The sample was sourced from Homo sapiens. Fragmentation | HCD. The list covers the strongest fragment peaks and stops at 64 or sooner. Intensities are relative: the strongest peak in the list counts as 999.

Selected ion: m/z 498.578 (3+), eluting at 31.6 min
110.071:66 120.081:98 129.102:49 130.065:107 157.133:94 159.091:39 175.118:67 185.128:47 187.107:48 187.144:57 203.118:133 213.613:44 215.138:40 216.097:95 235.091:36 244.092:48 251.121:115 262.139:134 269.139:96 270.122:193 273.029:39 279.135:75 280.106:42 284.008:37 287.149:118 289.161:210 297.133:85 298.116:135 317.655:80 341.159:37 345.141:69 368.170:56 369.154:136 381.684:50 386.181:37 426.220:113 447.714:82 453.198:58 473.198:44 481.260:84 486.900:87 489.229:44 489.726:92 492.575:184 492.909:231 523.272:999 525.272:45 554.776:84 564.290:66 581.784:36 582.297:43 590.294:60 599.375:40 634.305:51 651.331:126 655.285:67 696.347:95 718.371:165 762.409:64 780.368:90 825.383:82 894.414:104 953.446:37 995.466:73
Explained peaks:
175.118,y(1) +R
289.161,y(3) +GG
426.220,y(4) +H
213.613,y(4)(2+)
523.272,y(5) +P
262.139,y(5)(2+)
651.331,y(6) +Q
780.368,y(7) +E
894.414,y(8) +N
447.714,y(8)(2+)
995.466,y(9) +T
554.776,y(10)(2+) +L
590.294,y(11)(2+) +A
386.181,b(3) +QWA
634.305,y(6)-NH3
317.655,y(6)-NH3(2+)
381.684,y(7)-H2O(2+)
489.229,y(9)-H2O(2+)
489.726,y(9)-NH3(2+)
581.784,y(11)-NH3(2+)
297.133,b(2)-H2O
298.116,b(2)-NH3
368.170,b(3)-H2O
369.154,b(3)-NH3
582.297,b(5)-H2O
696.347,b(6)-H2O
825.383,b(7)-H2O
953.446,b(8)-H2O
287.149,a(2)
492.575,p-H2O(3+)
157.133,int(AL-CO)
185.128,int(AL)
187.144,int(LT-CO)
215.138,int(LT)
216.097,int(TN)
244.092,int(NE)
345.141,int(TNE)
473.198,int(TNEQ)
110.071,imm H
159.091,imm W
492.909,p-H2O(3+) 13C
Top hit: QWALTNEQPHGGR
Posterior probability: 0.99
Competing matches: n/a
Modifications: none; Elemental formula: C64H96N22O20; Theoretical neutral mass: 1492.7171 Da